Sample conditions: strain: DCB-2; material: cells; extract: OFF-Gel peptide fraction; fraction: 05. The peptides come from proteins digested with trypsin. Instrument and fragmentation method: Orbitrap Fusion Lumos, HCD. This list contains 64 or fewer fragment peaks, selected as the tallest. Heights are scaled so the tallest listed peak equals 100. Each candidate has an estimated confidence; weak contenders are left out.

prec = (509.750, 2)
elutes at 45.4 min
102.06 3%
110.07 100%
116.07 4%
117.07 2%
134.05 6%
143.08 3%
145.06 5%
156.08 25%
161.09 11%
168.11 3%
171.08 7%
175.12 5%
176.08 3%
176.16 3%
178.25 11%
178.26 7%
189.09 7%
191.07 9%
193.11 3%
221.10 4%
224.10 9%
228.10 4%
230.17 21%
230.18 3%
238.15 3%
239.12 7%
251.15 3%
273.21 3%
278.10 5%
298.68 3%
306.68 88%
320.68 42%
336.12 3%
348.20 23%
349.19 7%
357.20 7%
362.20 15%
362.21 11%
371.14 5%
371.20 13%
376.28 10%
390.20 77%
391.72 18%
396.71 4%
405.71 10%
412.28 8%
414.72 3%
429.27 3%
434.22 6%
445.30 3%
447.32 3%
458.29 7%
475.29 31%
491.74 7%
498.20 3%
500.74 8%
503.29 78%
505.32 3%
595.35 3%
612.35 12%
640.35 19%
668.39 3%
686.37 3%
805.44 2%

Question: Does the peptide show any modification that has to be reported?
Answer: Reportable modification: yes; a TMT 6/10/11-plex tag on the N-terminus and carbamidomethylation on C1.

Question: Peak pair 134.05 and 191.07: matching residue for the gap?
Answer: Peak-to-peak difference 57.02; matches glycine (G), residue mass 57.02.

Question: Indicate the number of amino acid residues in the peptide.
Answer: It has 7 residues.

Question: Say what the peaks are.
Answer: {"110.07": "H immonium", "117.07": "internal-SG-CO", "134.05": "y1", "145.06": "internal-SG", "161.09": "internal-TS-CO", "171.08": "internal-TS-H2O", "189.09": "internal-TS", "191.07": "y2", "221.10": "internal-HT-H2O", "230.17": "whole tag", "239.12": "internal-HT", "251.15": "internal-IH", "278.10": "y3", "362.20": "b4-H2O²⁺", "362.21": "a1", "371.20": "b4²⁺", "390.20": "b1", "405.71": "b5-H2O²⁺", "414.72": "b5²⁺", "434.22": "b6-H2O²⁺", "475.29": "a2", "498.20": "y5-H2O", "500.74": "parent-H2O²⁺", "503.29": "b2", "612.35": "a3", "640.35": "b3"}

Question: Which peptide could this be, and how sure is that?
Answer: [TMT6plex]-C[Carbamidomethyl]IHTSGD
Confidence: 0.98

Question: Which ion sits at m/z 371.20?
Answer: The annotation at m/z 371.20 is b4²⁺, which stands for the first 4 residues (CIHT), charge 2+.

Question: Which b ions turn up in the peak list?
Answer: b1, b2, b3, b4 and b5.